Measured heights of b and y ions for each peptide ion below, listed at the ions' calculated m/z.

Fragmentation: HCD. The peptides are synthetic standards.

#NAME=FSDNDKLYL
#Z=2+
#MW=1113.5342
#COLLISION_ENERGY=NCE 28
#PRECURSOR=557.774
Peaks
picco 132.102 int. 569 = y1
picco 235.108 int. 532 = b2
picco 295.165 int. 607 = y2
picco 350.135 int. 73 = b3
picco 354.153 int. 22 = b6^2+
picco 410.695 int. 48 = b7^2+
picco 464.178 int. 35 = b4
picco 484.240 int. 30 = y8^2+
picco 492.227 int. 84 = b8^2+
picco 536.344 int. 101 = y4
picco 579.205 int. 140 = b5
picco 651.371 int. 116 = y5
picco 707.299 int. 236 = b6
picco 765.414 int. 232 = y6
picco 820.384 int. 1000 = b7
picco 880.441 int. 821 = y7
picco 967.473 int. 960 = y8
picco 983.447 int. 592 = b8
END

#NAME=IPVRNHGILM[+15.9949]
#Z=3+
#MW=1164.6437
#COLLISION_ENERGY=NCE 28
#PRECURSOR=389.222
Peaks
picco 166.053 int. 418 = y1
picco 211.144 int. 28 = b2
picco 279.137 int. 195 = y2
picco 359.211 int. 45 = b6^2+
picco 387.722 int. 1000 = b7^2+
picco 392.221 int. 25 = y3
picco 444.264 int. 339 = b8^2+
picco 449.243 int. 13 = y4
picco 478.261 int. 16 = y8^2+
picco 500.806 int. 36 = b9^2+
picco 526.787 int. 181 = y9^2+
picco 580.357 int. 7 = b5
picco 586.302 int. 11 = y5
picco 717.415 int. 11 = b6
picco 774.437 int. 266 = b7
picco 856.446 int. 13 = y7
picco 887.521 int. 69 = b8
END

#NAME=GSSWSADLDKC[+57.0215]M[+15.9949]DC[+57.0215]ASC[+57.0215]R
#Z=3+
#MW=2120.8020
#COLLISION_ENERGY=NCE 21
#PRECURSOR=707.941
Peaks
picco 145.061 int. 25 = b2
picco 175.119 int. 11 = y1
picco 232.093 int. 11 = b3
picco 327.128 int. 9 = y5^2+
picco 335.150 int. 7 = y2
picco 418.172 int. 49 = b4
picco 422.182 int. 37 = y3
picco 458.160 int. 14 = y7^2+
picco 493.219 int. 43 = y4
picco 505.204 int. 56 = b5
picco 538.175 int. 34 = y8^2+
picco 576.241 int. 36 = b6
picco 602.222 int. 67 = y9^2+
picco 653.249 int. 54 = y5
picco 659.736 int. 155 = y10^2+
picco 677.774 int. 19 = b12^2+
picco 691.268 int. 22 = b7
picco 716.278 int. 147 = y11^2+
picco 735.287 int. 27 = b13^2+
picco 768.276 int. 50 = y6
picco 773.791 int. 388 = y12^2+
picco 804.352 int. 23 = b8
picco 809.310 int. 539 = y13^2+
picco 815.303 int. 11 = b14^2+
picco 850.821 int. 15 = b15^2+
picco 852.826 int. 1000 = y14^2+
picco 915.312 int. 16 = y7
picco 919.379 int. 12 = b9
picco 945.866 int. 173 = y15^2+
picco 989.382 int. 90 = y16^2+
picco 1047.474 int. 9 = b10
picco 1075.342 int. 11 = y8
picco 1469.567 int. 6 = b13
END

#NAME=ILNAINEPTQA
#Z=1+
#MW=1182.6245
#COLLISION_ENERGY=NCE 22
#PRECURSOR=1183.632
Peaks
picco 218.114 int. 17 = y2
picco 319.161 int. 14 = y3
picco 341.218 int. 16 = b3
picco 412.255 int. 131 = b4
picco 416.214 int. 542 = y4
picco 525.340 int. 135 = b5
picco 545.257 int. 180 = y5
picco 639.382 int. 80 = b6
picco 659.299 int. 417 = y6
picco 768.425 int. 1000 = b7
picco 772.384 int. 78 = y7
picco 843.421 int. 53 = y8
picco 865.478 int. 23 = b8
picco 957.464 int. 79 = y9
picco 966.525 int. 65 = b9
picco 1070.548 int. 6 = y10
picco 1094.584 int. 227 = b10
END

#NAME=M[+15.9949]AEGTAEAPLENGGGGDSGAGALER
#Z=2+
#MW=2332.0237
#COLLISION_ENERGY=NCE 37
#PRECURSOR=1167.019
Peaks
picco 175.119 int. 192 = y1
picco 219.080 int. 341 = b2
picco 304.162 int. 55 = y2
picco 348.122 int. 297 = b3
picco 405.144 int. 42 = b4
picco 417.246 int. 71 = y3
picco 488.283 int. 42 = y4
picco 506.192 int. 58 = b5
picco 545.304 int. 153 = y5
picco 577.229 int. 50 = b6
picco 616.341 int. 74 = y6
picco 673.363 int. 113 = y7
picco 706.271 int. 52 = b7
picco 760.395 int. 875 = y8
picco 777.308 int. 17 = b8
picco 778.869 int. 19 = y17^2+
picco 814.387 int. 14 = y18^2+
picco 875.422 int. 51 = y9
picco 932.443 int. 77 = y10
picco 989.465 int. 119 = y11
picco 1046.486 int. 145 = y12
picco 1103.508 int. 347 = y13
picco 1217.551 int. 373 = y14
picco 1346.593 int. 200 = y15
picco 1459.677 int. 80 = y16
picco 1556.730 int. 1000 = y17
picco 1627.767 int. 266 = y18
picco 1756.810 int. 101 = y19
picco 1827.847 int. 68 = y20
picco 1928.894 int. 10 = y21
picco 1985.916 int. 16 = y22
END

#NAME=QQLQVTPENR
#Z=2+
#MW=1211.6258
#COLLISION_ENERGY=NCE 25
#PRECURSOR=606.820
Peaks
picco 175.119 int. 30 = y1
picco 257.124 int. 291 = b2
picco 289.162 int. 110 = y2
picco 308.656 int. 7 = y5^2+
picco 370.208 int. 218 = b3
picco 418.204 int. 18 = y3
picco 422.220 int. 55 = y7^2+
picco 478.762 int. 66 = y8^2+
picco 498.267 int. 51 = b4
picco 515.257 int. 888 = y4
picco 542.791 int. 17 = y9^2+
picco 597.336 int. 58 = b5
picco 616.305 int. 1000 = y5
picco 698.383 int. 36 = b6
picco 715.373 int. 535 = y6
picco 843.432 int. 323 = y7
picco 924.479 int. 3 = b8
picco 956.516 int. 337 = y8
picco 1038.521 int. 2 = b9
picco 1084.575 int. 8 = y9
END

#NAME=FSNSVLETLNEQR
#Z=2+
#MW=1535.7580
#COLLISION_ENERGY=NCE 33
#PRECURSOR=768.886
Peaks
picco 175.119 int. 337 = y1
picco 235.108 int. 102 = b2
picco 303.178 int. 139 = y2
picco 349.151 int. 89 = b3
picco 432.220 int. 47 = y3
picco 436.183 int. 112 = b4
picco 535.251 int. 52 = b5
picco 546.263 int. 154 = y4
picco 659.347 int. 171 = y5
picco 760.395 int. 404 = y6
picco 889.437 int. 523 = y7
picco 1002.521 int. 1000 = y8
picco 1101.590 int. 218 = y9
picco 1188.622 int. 162 = y10
picco 1302.665 int. 56 = y11
END

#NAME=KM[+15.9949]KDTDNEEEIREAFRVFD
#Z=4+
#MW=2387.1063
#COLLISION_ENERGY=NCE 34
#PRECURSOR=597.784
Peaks
picco 134.045 int. 167 = y1
picco 260.133 int. 30 = b4^2+
picco 276.138 int. 58 = b2
picco 281.113 int. 88 = y2
picco 310.657 int. 25 = b5^2+
picco 368.171 int. 214 = b6^2+
picco 380.182 int. 14 = y3
picco 404.233 int. 14 = b3
picco 425.192 int. 13 = b7^2+
picco 489.713 int. 29 = b8^2+
picco 502.568 int. 12 = b12^3+
picco 519.260 int. 41 = b4
picco 520.270 int. 91 = y8^2+
picco 536.283 int. 33 = y4
picco 554.235 int. 25 = b9^2+
picco 576.812 int. 669 = y9^2+
picco 618.756 int. 16 = b10^2+
picco 620.307 int. 82 = b5
picco 641.333 int. 516 = y10^2+
picco 683.351 int. 63 = y5
picco 704.999 int. 54 = y17^3+
picco 705.854 int. 1000 = y11^2+
picco 735.334 int. 109 = b6
picco 752.364 int. 86 = b18^3+
picco 754.011 int. 55 = y18^3+
picco 770.376 int. 677 = y12^2+
picco 827.397 int. 440 = y13^2+
picco 849.377 int. 22 = b7
picco 883.431 int. 47 = y7
picco 884.910 int. 105 = y14^2+
picco 926.923 int. 22 = b15^2+
picco 935.434 int. 44 = y15^2+
picco 992.948 int. 61 = y16^2+
END

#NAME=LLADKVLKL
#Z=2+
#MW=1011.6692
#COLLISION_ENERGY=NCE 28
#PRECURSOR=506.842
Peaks
picco 132.102 int. 51 = y1
picco 227.175 int. 434 = b2
picco 260.197 int. 144 = y2
picco 298.213 int. 46 = b3
picco 300.726 int. 6 = y5^2+
picco 358.239 int. 11 = y6^2+
picco 373.281 int. 51 = y3
picco 393.758 int. 186 = y7^2+
picco 413.239 int. 32 = b4
picco 441.295 int. 59 = b8^2+
picco 450.300 int. 439 = y8^2+
picco 472.349 int. 42 = y4
picco 541.334 int. 28 = b5
picco 600.444 int. 76 = y5
picco 640.403 int. 144 = b6
picco 715.471 int. 146 = y6
picco 753.487 int. 149 = b7
picco 786.508 int. 1000 = y7
picco 881.582 int. 23 = b8
picco 899.592 int. 200 = y8
END

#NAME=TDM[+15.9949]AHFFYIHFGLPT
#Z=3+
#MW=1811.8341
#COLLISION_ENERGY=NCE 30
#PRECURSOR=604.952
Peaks
picco 120.066 int. 39 = y1
picco 217.082 int. 79 = b2
picco 217.118 int. 1000 = y2
picco 364.117 int. 45 = b3
picco 435.154 int. 22 = b4
picco 515.210 int. 22 = b8^2+
picco 571.752 int. 10 = b9^2+
picco 572.213 int. 69 = b5
picco 640.282 int. 381 = b10^2+
picco 671.351 int. 24 = y6
picco 689.851 int. 12 = y11^2+
picco 713.816 int. 163 = b11^2+
picco 719.282 int. 68 = b6
picco 742.327 int. 921 = b12^2+
picco 784.435 int. 14 = y7
picco 798.869 int. 339 = b13^2+
picco 856.401 int. 25 = y14^2+
picco 866.350 int. 62 = b7
picco 947.499 int. 14 = y8
picco 1029.413 int. 120 = b8
picco 1142.498 int. 196 = b9
picco 1279.556 int. 18 = b10
END

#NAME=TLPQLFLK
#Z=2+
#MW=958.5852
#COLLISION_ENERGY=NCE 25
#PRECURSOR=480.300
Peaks
picco 147.113 int. 24 = y1
picco 215.139 int. 242 = b2
picco 260.197 int. 18 = y2
picco 373.234 int. 1000 = y6^2+
picco 407.265 int. 13 = y3
picco 429.776 int. 14 = y7^2+
picco 520.349 int. 32 = y4
picco 648.408 int. 22 = y5
picco 745.461 int. 840 = y6
END

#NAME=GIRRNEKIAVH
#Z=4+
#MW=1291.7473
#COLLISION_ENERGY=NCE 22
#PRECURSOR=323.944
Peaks
picco 156.077 int. 414 = y1
picco 163.595 int. 11 = y3^2+
picco 220.137 int. 97 = y4^2+
picco 242.161 int. 12 = b4^2+
picco 255.145 int. 100 = y2
picco 285.503 int. 52 = b7^3+
picco 299.183 int. 54 = b5^2+
picco 323.198 int. 208 = b8^3+
picco 326.182 int. 513 = y3
picco 346.877 int. 20 = b9^3+
picco 363.704 int. 173 = b6^2+
picco 374.888 int. 17 = y9^3+
picco 427.751 int. 1000 = b7^2+
picco 439.266 int. 108 = y4
picco 484.293 int. 18 = b8^2+
picco 519.812 int. 24 = b9^2+
END